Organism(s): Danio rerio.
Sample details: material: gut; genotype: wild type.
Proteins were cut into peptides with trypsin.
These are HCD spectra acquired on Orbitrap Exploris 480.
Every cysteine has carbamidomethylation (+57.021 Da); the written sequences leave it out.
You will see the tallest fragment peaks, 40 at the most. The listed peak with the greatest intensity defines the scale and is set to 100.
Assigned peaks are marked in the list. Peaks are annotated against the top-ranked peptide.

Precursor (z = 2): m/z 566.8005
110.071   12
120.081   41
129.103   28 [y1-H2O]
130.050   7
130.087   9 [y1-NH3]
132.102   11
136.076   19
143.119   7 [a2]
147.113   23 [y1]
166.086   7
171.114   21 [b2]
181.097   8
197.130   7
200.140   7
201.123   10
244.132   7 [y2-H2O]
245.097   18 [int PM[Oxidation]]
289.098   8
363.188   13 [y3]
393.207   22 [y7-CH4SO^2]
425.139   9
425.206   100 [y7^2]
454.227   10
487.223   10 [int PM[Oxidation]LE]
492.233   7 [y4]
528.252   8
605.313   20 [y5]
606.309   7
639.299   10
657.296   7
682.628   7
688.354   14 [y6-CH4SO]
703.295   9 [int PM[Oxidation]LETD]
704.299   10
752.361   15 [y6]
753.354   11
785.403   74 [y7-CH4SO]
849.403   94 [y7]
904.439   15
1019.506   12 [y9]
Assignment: LGIPM[Oxidation]LETDK [very high, 99%]
Modified residues: oxidation on M5
Molecular formula: C49H85N11O17S
Precursor mass error: +1.7 ppm
Matched intensity: 69%
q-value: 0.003
Protein match: 1-phosphatidylinositol phosphodiesterase (LOC100000275, A0A8M9NZW1)
Location: 181-190
Species: Danio rerio
Precursor neutral mass: 1131.586 Da
Order not shown by the fragments: T8-D9